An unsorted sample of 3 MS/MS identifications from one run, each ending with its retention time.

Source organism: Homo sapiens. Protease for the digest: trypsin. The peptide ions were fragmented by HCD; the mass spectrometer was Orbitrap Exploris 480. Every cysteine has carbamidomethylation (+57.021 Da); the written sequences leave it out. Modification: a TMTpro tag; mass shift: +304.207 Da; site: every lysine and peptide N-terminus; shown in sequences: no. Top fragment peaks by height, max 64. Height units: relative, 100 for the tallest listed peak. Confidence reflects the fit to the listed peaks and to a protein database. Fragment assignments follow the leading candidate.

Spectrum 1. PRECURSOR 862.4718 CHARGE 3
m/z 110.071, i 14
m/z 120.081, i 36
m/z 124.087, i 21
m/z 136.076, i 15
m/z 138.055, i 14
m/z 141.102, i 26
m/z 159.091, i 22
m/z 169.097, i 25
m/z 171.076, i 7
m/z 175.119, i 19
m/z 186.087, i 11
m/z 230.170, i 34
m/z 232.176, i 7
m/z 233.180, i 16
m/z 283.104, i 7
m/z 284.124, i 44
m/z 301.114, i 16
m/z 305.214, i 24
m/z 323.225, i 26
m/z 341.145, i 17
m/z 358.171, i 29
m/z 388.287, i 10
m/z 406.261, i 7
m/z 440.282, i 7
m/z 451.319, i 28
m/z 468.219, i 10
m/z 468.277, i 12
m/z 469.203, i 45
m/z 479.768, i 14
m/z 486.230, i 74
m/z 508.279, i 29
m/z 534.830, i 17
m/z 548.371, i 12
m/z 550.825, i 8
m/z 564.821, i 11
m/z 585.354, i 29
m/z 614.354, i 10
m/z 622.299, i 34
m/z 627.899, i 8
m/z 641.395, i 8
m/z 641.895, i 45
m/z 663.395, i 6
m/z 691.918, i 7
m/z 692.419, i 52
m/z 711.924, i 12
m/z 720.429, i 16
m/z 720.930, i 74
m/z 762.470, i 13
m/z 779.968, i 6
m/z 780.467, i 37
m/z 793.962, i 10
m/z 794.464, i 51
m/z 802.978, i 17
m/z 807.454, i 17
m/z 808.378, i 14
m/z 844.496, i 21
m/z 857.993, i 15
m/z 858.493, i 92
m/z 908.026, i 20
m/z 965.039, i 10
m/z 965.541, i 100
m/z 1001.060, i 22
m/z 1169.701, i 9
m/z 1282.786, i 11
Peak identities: 965.54 [b12^2+], 858.49 [b10^2+], 720.93 [b8^2+], 486.23 [y5], 692.42 [b7^2+], 794.46 [b9^2+], 469.20 [y5-NH3], 641.90 [b6^2+], 120.08 [immonium F], 585.35 [b5^2+], 141.10 [int(PA-CO)], 169.10 [int(PA)], 305.21 [tag ion], 1001.06 [b13^2+], 908.03 [b11^2+], 534.83 [b4^2+], 301.11 [y3-NH3], 711.92 [b8-H2O^2+], 186.09 [y2-H2O], 1282.79 [b6], 1169.70 [b5], 406.26 [b1], 663.40 [int(KTE)]
First choice: TKTETITGFQVDAVPANGQ (secure)
RT (min): 80.3

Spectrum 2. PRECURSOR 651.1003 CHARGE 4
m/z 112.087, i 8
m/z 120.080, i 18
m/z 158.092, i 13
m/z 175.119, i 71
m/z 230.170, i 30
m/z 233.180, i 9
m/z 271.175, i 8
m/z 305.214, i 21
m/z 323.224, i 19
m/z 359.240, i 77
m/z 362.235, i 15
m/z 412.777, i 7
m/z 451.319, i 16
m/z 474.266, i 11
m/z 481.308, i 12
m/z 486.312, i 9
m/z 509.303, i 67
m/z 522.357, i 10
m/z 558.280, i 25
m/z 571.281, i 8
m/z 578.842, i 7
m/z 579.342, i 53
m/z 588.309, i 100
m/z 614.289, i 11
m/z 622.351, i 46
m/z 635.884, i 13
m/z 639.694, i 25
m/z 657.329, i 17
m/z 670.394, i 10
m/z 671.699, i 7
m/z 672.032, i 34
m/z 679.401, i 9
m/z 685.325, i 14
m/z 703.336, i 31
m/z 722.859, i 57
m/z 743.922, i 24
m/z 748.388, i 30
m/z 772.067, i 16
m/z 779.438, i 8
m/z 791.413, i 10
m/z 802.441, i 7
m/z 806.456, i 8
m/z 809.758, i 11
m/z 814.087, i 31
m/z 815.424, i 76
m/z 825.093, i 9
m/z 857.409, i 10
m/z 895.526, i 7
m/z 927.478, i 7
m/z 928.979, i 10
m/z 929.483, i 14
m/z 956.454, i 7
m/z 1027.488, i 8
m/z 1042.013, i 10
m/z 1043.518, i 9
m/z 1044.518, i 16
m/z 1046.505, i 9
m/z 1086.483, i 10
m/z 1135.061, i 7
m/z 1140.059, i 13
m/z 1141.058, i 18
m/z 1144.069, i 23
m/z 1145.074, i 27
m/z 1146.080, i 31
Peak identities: 588.31 [y5], 359.24 [y3], 175.12 [y1], 722.86 [y13^2+], 579.34 [b5^2+], 672.03 [b13^3+], 703.34 [y6], 748.39 [b15^3+], 558.28 [y10^2+], 743.92 [b8^2+], 305.21 [tag ion], 120.08 [immonium F], 772.07 [b16^3+], 1044.52 [y9], 685.33 [y6-H2O], 635.88 [b6^2+], 158.09 [y1-NH3], 809.76 [b17^3+], 614.29 [y11-NH3^2+], 474.27 [y4], 670.39 [b7-H2O^2+], 679.40 [b7^2+], 486.31 [b3^2+], 779.44 [b9^2+], 571.28 [y5-NH3], 1027.49 [y9-NH3], 112.09 [immonium R-NH3], 271.18 [y2-NH3], 956.45 [y8-NH3], 412.78 [b2^2+]
First choice: SKFADLSEAANRN[+0.9840]NDALR (secure)
RT (min): 61.6

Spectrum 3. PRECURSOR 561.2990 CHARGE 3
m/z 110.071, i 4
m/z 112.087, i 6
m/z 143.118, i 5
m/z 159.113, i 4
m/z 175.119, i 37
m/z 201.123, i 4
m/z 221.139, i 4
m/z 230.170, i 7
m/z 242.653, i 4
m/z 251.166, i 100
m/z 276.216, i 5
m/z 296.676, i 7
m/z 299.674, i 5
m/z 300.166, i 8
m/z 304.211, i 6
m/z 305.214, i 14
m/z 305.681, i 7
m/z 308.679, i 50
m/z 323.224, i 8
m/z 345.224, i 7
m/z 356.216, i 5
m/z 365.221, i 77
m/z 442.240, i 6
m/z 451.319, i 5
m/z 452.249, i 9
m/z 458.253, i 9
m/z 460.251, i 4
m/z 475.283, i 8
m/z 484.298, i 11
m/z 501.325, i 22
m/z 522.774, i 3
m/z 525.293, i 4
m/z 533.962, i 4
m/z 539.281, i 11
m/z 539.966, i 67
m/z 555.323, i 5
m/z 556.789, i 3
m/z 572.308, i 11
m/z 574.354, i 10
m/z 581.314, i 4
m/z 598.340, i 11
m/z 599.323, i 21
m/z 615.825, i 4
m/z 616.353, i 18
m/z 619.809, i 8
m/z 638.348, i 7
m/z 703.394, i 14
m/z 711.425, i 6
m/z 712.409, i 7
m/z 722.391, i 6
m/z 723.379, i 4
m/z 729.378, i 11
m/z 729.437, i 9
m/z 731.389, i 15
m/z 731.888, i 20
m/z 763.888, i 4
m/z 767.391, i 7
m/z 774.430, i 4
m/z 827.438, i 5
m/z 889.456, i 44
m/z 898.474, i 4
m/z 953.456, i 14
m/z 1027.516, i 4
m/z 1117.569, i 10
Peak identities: 251.17 [y4^2+], 365.22 [y6^2+], 539.97 [precursor-CH4SO^3+], 308.68 [y5^2+], 889.46 [b6-CH4SO], 175.12 [y1], 501.33 [y4], 599.32 [y5-NH3], 616.35 [y5], 703.39 [b4-CH4SO], 953.46 [b6], 305.21 [tag ion], 572.31 [y10^2+], 539.28 [b2], 484.30 [y4-NH3], 574.35 [b3-CH4SO], 1117.57 [b8-CH4SO], 729.44 [y6], 458.25 [y8^2+], 452.25 [b1], 475.28 [b2-CH4SO], 300.17 [y5-NH3^2+], 712.41 [y6-NH3], 638.35 [b3], 767.39 [b4], 112.09 [immonium R-NH3], 442.24 [int(N[+0.9840]GLR)], 827.44 [y7-NH3], 615.83 [y11^2+], 1027.52 [y9-NH3], 242.65 [y4-NH3^2+], 898.47 [y8-NH3], 774.43 [b5-CH4SO], 522.77 [y9^2+]
First choice: M[+15.9949]SVEADIN[+0.9840]GLRR (secure)
RT (min): 45.0